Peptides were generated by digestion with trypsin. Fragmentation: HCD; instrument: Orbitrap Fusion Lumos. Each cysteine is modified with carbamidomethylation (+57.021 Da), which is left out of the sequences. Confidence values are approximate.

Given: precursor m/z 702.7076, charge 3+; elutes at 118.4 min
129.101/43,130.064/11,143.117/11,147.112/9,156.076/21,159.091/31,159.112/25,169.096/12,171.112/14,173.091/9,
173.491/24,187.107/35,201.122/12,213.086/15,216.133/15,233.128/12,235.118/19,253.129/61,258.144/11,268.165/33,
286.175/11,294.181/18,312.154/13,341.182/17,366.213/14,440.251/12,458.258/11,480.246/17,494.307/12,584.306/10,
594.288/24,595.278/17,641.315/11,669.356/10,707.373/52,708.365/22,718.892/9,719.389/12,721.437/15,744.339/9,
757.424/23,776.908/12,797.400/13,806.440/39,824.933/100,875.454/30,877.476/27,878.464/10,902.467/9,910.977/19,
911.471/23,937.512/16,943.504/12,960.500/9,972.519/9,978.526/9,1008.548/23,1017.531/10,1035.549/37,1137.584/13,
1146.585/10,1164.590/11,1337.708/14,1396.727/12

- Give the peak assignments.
  m/z 143.117: int(VA-CO)
m/z 156.076: y1
m/z 159.112: a2
m/z 169.096: b2-H2O
m/z 171.112: int(VA)
m/z 173.091: int(AT)
m/z 187.107: b2
m/z 201.122: int(SL)
m/z 213.086: int(PD)
m/z 235.118: y2-H2O
m/z 253.129: y2
m/z 258.144: int(SVA)
m/z 268.165: b3-H2O
m/z 286.175: b3
m/z 312.154: int(PDV)
m/z 366.213: y3
m/z 440.251: b5-H2O
m/z 458.258: b5
m/z 494.307: y4
m/z 641.315: int(PDVSLE)
m/z 669.356: y13++
m/z 718.892: y14++
m/z 719.389: y14++ 13C
m/z 721.437: y7
m/z 824.933: y16++
m/z 875.454: y17++
m/z 902.467: y18-NH3++
m/z 910.977: y18++
m/z 911.471: y18++ 13C
m/z 937.512: y9
m/z 960.500: y19++
m/z 1008.548: y10
m/z 1137.584: y11
m/z 1337.708: y13

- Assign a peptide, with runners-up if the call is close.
  VSVATPDVSLEASEGAVKLPH (secure)